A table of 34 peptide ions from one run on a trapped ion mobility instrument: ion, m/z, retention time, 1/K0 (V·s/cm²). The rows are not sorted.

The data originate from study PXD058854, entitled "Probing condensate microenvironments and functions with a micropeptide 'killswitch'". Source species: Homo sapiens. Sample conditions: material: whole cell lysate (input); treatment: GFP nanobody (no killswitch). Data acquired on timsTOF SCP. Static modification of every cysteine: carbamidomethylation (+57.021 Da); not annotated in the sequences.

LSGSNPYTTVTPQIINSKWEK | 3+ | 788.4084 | 39.3 min | 0.985
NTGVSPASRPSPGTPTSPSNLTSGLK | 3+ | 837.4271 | 29.0 min | 0.955
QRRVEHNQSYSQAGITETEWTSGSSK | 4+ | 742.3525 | 21.1 min | 0.963
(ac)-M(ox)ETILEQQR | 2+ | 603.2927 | 41.9 min | 0.919
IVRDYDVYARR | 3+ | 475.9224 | 17.5 min | 0.767
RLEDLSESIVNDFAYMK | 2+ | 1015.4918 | 51.6 min | 1.184
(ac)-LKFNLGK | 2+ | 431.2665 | 24.5 min | 0.786
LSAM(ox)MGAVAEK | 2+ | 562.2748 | 20.7 min | 0.875
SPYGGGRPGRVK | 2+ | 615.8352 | 11.1 min | 0.941
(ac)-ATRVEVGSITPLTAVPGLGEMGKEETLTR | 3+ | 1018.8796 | 51.9 min | 1.085
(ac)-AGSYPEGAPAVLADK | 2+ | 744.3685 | 36.6 min | 1.013
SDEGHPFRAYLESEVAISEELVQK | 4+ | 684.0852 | 48.6 min | 0.928
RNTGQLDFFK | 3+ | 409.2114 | 43.7 min | 0.702
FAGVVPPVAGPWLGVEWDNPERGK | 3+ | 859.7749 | 55.2 min | 1.050
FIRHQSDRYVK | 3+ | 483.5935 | 11.4 min | 0.763
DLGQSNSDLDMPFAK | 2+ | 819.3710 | 39.6 min | 1.072
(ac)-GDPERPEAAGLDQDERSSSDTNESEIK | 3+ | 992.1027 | 22.9 min | 1.007
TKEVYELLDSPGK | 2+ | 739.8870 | 31.1 min | 1.039
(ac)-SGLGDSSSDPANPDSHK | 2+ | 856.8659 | 17.3 min | 1.043
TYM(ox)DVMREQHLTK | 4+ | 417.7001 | 27.2 min | 0.739
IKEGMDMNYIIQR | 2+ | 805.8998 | 33.4 min | 1.055
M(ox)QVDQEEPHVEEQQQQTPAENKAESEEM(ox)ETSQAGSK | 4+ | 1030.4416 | 22.7 min | 0.977
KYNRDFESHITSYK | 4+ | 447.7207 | 18.1 min | 0.779
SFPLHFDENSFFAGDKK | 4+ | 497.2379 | 43.3 min | 0.792
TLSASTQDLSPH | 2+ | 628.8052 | 22.4 min | 0.932
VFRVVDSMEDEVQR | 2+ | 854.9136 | 32.9 min | 1.092
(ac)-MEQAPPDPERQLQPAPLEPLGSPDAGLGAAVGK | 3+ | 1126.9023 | 49.0 min | 1.106
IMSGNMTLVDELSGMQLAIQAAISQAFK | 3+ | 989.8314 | 65.2 min | 1.201
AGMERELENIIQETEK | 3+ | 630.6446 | 45.0 min | 0.846
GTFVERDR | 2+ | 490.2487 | 12.2 min | 0.841
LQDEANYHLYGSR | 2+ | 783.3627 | 22.1 min | 1.027
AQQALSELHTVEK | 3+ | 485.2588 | 22.8 min | 0.770
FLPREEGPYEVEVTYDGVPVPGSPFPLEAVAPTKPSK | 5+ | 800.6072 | 51.7 min | 1.050
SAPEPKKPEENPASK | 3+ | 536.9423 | 11.2 min | 0.835